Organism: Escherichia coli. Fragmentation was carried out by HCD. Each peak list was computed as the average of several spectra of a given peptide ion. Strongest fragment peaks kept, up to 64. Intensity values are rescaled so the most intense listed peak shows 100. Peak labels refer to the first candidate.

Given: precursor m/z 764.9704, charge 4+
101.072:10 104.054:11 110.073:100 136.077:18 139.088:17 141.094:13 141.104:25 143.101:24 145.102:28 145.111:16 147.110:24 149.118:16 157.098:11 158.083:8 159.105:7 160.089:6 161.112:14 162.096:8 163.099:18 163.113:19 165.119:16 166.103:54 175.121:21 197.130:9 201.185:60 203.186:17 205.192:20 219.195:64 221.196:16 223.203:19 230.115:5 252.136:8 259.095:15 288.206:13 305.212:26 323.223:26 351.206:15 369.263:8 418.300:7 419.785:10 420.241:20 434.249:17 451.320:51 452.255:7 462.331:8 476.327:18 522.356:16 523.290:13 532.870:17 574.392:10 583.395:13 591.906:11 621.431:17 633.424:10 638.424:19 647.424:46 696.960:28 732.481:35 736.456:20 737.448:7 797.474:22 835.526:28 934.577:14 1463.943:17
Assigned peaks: y1 (451.320), y2 (522.356), y3 (621.431), y4 (736.456), y5 (835.526), y6 (934.577), y13++ (797.474), b1++ (369.263), b2++ (419.785), b3++ (476.327), b4++ (532.870), b5++ (583.395), b6++ (647.424), b7++ (696.960), b8 (1463.943), b8++ (732.481), b5-H2O++ (574.392), b6-H2O++ (638.424), internal PPG (252.136), internal PPGV (351.206), internal PPGVT (452.255), internal PPGVTA (523.290), immonium Q (101.072), immonium H (110.073), intact tag (305.212), y4 M+1 (737.448)
Match: [+304.2054]-K[+304.2054]TLLTQVAPPGVTAHVVDVAK[+304.2054] (prob. 0.99)
Elemental formula: C118[13C]21H238N35[15N]3O37
Bonds covered: 14 of 20
From protein: PTS system mannose-specific EIIAB component (manX, P69797)
Protein positions: 205-225
Protein's organism: Escherichia coli